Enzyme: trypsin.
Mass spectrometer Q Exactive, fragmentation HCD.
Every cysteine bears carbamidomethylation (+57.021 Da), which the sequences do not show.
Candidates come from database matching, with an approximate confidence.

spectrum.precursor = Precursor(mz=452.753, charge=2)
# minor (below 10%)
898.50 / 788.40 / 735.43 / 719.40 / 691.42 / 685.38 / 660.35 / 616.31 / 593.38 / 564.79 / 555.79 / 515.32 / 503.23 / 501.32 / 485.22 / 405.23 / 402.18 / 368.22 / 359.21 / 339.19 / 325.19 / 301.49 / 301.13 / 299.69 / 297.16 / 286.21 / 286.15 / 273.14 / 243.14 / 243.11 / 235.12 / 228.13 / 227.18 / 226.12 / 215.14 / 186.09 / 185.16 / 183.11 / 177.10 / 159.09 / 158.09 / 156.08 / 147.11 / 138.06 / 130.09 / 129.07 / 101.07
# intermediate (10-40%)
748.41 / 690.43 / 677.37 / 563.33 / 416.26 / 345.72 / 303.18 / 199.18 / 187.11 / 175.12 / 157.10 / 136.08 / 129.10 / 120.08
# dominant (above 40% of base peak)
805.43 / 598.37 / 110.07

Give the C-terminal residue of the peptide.
R, that is, arginine.

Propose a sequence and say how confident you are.
VGANFLQR
Est. probability: 99%

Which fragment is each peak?
805.43 y7, 157.10 b2, 175.12 y1, 677.37 y5, 120.08 imm(F), 748.41 y6, 416.26 y3, 129.10 a2, 563.33 y4, 303.18 y2, 101.07 imm(Q), 228.13 b3, 660.35 y5-NH3, 186.09 internal-AN, 286.15 y2-NH3, 129.07 internal-GA, 243.11 internal-GAN, 158.09 y1-NH3, 339.19 y5^2

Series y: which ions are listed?
y1, y2, y3, y4, y5, y6 and y7.